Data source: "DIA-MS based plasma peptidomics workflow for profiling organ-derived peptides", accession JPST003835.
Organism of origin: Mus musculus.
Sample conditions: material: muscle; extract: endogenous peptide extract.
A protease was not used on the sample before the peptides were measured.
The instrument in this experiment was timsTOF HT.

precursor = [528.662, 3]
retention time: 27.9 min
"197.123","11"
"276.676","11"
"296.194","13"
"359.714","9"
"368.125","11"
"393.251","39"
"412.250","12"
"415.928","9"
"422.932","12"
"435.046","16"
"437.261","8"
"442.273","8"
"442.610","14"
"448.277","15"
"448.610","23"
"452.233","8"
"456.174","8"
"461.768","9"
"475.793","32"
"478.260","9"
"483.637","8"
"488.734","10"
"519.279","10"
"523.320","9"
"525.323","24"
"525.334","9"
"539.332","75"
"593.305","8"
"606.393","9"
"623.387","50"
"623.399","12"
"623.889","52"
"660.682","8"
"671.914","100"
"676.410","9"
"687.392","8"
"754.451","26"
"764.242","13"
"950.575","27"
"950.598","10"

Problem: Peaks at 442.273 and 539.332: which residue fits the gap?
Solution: A residue mass of 97.053, that of proline (P), matches the observed gap of 97.059.

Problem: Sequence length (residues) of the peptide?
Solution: 15 residues in total.

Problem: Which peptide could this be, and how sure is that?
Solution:
#1 QLPPVVPVSKPGPLR 0.99

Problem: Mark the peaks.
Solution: y13 2+ 671.914, y5 539.332, y12 2+ M+1 623.889, y12 2+ 623.387, internal PPVV 393.251, y9 2+ 475.793, y9 950.575, y7 754.451, y10 2+ 525.323, y13 3+ M+1 448.610, y13 3+ 448.277, internal PVV 296.194, y12 3+ 415.928, b10 2+ 523.320, y4 442.273